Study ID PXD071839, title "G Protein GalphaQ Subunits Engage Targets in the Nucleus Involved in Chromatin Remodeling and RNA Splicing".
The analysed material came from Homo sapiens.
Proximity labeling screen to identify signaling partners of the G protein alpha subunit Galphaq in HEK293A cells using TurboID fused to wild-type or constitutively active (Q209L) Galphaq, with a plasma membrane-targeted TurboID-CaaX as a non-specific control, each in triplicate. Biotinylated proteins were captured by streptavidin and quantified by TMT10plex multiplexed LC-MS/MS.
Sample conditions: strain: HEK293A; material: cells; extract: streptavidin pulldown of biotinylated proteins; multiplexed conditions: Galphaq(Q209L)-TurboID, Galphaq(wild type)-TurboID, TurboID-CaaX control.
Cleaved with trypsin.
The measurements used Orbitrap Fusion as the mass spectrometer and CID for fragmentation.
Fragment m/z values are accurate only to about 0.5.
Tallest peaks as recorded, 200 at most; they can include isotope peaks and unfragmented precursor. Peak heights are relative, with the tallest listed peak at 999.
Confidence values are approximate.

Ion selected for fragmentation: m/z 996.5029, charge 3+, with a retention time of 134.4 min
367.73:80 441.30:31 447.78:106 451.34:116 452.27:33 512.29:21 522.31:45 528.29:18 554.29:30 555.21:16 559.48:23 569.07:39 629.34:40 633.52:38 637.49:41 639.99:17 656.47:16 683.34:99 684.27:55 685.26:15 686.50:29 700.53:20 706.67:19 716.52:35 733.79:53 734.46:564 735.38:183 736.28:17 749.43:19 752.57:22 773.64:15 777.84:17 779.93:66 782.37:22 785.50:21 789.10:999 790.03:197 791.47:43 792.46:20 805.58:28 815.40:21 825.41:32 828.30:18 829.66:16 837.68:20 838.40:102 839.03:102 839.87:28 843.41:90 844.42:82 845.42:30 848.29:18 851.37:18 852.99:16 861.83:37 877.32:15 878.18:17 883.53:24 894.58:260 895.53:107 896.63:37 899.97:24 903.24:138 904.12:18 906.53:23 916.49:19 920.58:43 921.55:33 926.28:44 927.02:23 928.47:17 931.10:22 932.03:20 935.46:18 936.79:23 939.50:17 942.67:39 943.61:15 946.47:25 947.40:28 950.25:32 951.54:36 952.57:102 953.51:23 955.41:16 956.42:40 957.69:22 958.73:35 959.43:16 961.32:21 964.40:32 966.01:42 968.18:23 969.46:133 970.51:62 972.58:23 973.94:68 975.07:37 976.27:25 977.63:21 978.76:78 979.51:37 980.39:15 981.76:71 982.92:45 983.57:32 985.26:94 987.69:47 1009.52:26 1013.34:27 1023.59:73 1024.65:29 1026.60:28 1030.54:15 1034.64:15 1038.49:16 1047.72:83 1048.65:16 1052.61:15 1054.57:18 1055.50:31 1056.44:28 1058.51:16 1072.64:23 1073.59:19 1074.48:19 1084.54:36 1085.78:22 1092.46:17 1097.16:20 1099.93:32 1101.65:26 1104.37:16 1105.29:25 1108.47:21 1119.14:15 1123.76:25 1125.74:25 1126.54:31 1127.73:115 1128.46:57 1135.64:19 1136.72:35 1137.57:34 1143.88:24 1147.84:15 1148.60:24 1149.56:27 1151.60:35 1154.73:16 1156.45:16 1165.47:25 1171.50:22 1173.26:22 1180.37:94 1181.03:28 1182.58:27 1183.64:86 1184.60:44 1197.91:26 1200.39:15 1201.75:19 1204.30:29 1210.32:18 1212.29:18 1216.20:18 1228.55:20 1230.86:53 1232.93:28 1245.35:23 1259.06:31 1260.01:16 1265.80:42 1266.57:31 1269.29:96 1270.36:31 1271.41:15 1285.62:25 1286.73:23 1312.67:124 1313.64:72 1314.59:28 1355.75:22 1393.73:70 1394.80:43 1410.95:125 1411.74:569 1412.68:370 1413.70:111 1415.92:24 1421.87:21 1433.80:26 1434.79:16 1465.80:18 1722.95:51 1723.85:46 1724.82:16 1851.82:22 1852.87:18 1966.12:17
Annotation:
451.34,y1 +K(tmtpro)
522.31,y2 +A
637.49,y3 +D
734.46,y4 +P
367.73,y4++
894.58,y5 +C(cam)
447.78,y5++
1023.59,y6 +E
1136.72,y7 +L
683.34,y9++ +VE
789.10,y11++ +PD
838.40,y12++ +V
903.24,y13++ +E
952.57,y14++ +V
1151.60,y18++
1180.37,y19++ +G
629.34,b6
969.46,b10
1084.54,b11 +D
1183.64,b12 +V
1312.67,b13 +E
1411.74,b14 +V
1722.95,b17 +PDV
1851.82,b18 +E
1047.72,b20++ +LE
1127.73,b21++ +C(cam)
1269.29,b24++ +PDA
951.54,b10-H2O
1393.73,b14-H2O
452.27,y1 isotope
735.38,y4 isotope
895.53,y5 isotope
970.51,b10 isotope
1024.65,y6 isotope
1184.60,b12 isotope
1313.64,b13 isotope
1394.80,b14-H2O isotope
1412.68,b14 isotope
1723.85,b17 isotope
1852.87,b18 isotope
Best candidate: LEGDLTGPSVDVEVPDVELEC(cam)PDAK(tmtpro)
ID confidence: almost certain, 99%
Other contenders: nothing close
Modified residues: carbamidomethylation on C21 and a TMTpro tag on K25
Molecular formula: C122[13C]7H208N28[15N]2O48S
Theoretical neutral mass: 2986.4654 Da
Mass error: +7.2 ppm
Explained intensity: 53%
Species: Homo sapiens
Residues whose order the peaks leave open: L1-T6, P8-V10, P15-D16